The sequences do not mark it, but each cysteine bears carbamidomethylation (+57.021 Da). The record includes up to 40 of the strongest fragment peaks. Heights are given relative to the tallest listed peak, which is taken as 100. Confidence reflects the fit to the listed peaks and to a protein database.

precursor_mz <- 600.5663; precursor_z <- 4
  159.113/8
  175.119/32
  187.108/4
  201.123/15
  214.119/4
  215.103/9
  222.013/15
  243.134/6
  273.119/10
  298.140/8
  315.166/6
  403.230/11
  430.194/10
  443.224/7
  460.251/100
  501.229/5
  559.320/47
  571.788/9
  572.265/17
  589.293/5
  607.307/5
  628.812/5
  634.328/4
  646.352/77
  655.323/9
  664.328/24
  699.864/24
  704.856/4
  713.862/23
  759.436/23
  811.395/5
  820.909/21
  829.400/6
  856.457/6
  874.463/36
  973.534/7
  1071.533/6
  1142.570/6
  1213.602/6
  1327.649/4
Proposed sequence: KADDAAKELEAAGGVVDLSVGLDR (0.99)
Formula: C101H171N29O38
Calculated monoisotopic mass: 2398.2340 Da
Explained intensity: 92%
Cleavages seen: 17 of 23
Protein: Plastid lipid-associated protein/fibrillin conserved domain-containing protein (KK1_007370, A0A151U5T9)
Organism: Cajanus cajan
Matched peaks:
ion	m/z
y1	175.119
y3	403.230
y4	460.251
y5	559.320
y6	646.352
y7	759.436
y8	874.463
y9	973.534
b3	315.166
b4	430.194
b5	501.229
b6	572.265
b8	829.400
b10	1071.533
b11	1142.570
b11(2+)	571.788
b12	1213.602
b12(2+)	607.307
b14	1327.649
b14(2+)	664.328
b14(3+)	443.224
b15(2+)	713.862
b17(2+)	820.909
y2-NH3	273.119
y8-H2O	856.457
b3-NH3	298.140
b8-H2O	811.395
b14-H2O(2+)	655.323
b15-H2O(2+)	704.856
internal-SV-CO	159.113
internal-SV	187.108
internal-LS	201.123
internal-GGV	214.119
internal-VD	215.103
internal-EL	243.134

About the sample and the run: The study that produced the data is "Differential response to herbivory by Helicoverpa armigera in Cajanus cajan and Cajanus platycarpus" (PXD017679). The sample originates from Cajanus cajan. Experimental condition: material: leaf. The proteins underwent trypsin digestion. For these measurements the instrument was Q Exactive HF.